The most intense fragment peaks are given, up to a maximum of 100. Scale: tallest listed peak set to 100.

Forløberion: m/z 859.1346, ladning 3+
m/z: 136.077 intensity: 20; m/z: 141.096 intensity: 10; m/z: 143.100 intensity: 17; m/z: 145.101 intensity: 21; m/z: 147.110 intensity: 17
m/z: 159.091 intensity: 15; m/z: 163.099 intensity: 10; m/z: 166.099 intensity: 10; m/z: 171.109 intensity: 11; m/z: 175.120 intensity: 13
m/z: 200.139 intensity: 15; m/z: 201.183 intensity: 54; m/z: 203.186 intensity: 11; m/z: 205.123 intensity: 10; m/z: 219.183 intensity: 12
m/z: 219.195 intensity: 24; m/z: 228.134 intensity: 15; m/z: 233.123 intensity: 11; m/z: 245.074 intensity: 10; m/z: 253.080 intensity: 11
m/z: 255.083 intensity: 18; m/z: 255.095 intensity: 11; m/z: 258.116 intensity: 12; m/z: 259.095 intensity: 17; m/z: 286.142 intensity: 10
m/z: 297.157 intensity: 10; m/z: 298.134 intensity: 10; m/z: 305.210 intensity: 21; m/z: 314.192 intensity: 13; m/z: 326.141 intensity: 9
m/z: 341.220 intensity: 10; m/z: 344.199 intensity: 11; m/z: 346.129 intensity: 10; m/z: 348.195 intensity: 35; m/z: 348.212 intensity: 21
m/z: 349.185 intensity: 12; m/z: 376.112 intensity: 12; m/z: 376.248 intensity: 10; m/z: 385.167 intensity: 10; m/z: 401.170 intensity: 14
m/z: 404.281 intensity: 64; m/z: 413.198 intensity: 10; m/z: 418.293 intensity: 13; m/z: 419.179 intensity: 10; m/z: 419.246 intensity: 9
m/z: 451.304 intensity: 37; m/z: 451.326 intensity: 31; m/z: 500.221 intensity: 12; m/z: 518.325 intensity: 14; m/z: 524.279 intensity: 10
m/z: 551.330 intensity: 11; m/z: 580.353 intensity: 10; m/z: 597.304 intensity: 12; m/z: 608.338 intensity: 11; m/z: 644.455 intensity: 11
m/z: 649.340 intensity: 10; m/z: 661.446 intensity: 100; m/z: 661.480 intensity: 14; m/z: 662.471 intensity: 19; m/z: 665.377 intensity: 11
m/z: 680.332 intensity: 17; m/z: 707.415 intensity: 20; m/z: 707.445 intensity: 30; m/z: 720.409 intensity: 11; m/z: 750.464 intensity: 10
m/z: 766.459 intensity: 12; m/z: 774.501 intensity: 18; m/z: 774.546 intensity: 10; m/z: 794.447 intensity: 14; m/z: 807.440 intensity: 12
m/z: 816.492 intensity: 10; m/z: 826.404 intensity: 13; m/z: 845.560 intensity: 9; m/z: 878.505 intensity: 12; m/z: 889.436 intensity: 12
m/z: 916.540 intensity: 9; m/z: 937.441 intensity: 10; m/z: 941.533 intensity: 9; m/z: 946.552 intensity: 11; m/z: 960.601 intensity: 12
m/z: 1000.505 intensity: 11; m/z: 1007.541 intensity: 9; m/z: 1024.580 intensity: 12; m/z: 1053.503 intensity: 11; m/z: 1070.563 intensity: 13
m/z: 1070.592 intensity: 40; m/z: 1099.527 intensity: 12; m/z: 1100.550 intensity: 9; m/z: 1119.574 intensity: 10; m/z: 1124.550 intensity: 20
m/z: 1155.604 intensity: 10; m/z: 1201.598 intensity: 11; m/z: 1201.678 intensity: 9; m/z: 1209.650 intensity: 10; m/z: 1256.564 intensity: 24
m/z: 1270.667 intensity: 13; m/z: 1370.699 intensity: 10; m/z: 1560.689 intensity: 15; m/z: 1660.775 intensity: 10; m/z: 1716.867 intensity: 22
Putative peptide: [+304.2054]-VFGVSFEMDEDVAALPLK[+304.2054] 99%
Bonds covered: 9 of 17 | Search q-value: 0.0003 | Precursor neutral mass: 2574.382 Da | Order not shown by the fragments: F2-V4, S5-F6, M8-D11, V12-A13, P16-L17
Ion assignments: 661.446 y3+, 404.281 b1+, 1070.592 b7+, 451.326 y1+, 707.445 b4+, 1560.689 b11+, 774.546 y4+, 845.560 y5+, 941.533 b6+

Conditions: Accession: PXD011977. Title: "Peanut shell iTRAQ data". Sample species: Arachis hypogaea. Sample conditions: run type: fraction series; material: shell; extract: high-pH reversed-phase peptide fraction; itraq channels: mixed treatment conditions. For digestion, trypsin was used. MS used: TripleTOF 5600.